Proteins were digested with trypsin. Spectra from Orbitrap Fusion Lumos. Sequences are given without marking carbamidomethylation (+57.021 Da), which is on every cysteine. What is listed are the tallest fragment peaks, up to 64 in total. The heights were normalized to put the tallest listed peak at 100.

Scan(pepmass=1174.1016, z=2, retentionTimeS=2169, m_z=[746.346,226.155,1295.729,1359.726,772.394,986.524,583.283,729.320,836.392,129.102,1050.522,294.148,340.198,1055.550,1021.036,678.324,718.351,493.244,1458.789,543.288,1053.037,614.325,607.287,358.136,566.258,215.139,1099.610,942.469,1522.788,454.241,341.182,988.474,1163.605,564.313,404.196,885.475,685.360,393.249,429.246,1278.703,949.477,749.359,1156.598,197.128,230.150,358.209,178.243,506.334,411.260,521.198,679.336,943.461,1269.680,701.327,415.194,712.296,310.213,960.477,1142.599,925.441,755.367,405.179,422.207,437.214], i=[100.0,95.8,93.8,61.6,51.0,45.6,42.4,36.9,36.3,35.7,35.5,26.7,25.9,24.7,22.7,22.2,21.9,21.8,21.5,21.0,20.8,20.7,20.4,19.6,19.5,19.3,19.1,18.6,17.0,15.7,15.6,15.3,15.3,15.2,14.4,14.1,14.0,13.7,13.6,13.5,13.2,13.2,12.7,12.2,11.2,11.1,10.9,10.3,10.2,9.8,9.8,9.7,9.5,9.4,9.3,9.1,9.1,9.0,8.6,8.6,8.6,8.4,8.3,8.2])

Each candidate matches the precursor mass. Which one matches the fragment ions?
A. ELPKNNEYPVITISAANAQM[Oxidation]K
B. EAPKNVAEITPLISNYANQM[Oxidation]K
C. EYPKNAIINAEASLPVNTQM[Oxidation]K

ELPKNNEYPVITISAANAQM[Oxidation]K, listed as A. Matched b and y ions per candidate: 14 for A, 3 for B and 2 for C.

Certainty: 0.99
Fragment annotation:
* 746.346 = internal PKNNEY
* 1295.729 = y13-CH4SO
* 1359.726 = y13
* 772.394 = y8-CH4SO
* 986.524 = y10-CH4SO
* 583.283 = internal PKNNE
* 836.392 = y8
* 129.102 = y1-H2O
* 1050.522 = y10
* 294.148 = y2
* 340.198 = internal PKN
* 1021.036 = y19-CH4SO^2+
* 678.324 = y6
* 493.244 = y4
* 1458.789 = y14-CH4SO
* 543.288 = y5-CH4SO
* 1053.037 = y19^2+
* 614.325 = y6-CH4SO
* 607.287 = y5
* 358.136 = internal NNE
* 215.139 = a2
* 1099.610 = y11-CH4SO
* 1522.788 = y14
* 454.241 = internal PKNN
* 988.474 = b8
* 1163.605 = y11
* 564.313 = b5-H2O
* 404.196 = y3-H2O
* 885.475 = y9-CH4SO
* 685.360 = y7-CH4SO
* 429.246 = y4-CH4SO
* 949.477 = y9
* 749.359 = y7
* 230.150 = y2-CH4SO
* 358.209 = y3-CH4SO
* 411.260 = internal PVIT
* 521.198 = internal NNEY
* 679.336 = b6-NH3
* 310.213 = internal PVI
* 960.477 = a8
* 405.179 = y3-NH3
* 422.207 = y3